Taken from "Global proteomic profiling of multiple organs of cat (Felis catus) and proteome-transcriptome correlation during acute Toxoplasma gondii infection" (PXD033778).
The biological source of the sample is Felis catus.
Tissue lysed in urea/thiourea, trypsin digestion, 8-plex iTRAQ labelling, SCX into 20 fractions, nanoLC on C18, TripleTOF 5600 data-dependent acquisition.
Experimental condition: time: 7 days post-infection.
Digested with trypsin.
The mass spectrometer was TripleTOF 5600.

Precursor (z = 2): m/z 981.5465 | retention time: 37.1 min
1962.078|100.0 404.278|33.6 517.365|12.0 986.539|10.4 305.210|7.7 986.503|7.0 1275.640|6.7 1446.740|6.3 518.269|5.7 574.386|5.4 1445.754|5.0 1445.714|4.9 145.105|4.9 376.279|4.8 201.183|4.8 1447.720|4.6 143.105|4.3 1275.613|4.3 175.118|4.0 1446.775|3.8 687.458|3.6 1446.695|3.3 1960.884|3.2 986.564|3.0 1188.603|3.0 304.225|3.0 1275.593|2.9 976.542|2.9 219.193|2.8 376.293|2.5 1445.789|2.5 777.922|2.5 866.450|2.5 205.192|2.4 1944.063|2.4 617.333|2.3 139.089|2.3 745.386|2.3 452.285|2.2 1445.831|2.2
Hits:
1. [+304.2054]-VIGLSSDLQQVGGASAR: 99%
Calculated monoisotopic mass: 1961.0849 Da
Share of listed intensity explained: 70%
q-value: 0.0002
Measured neutral mass: 1961.078 Da
Peak annotations: y1 = 175.12, y6 = 518.27, y7 = 617.33, y8 = 745.39, y10 = 986.54, y12 = 1188.60, y13 = 1275.64, y15 = 1445.75, b1 = 404.28, b2 = 517.37, b3 = 574.39, b4 = 687.46, b7 = 976.54, a1 = 376.29, parent = 1962.08, whole tag = 305.21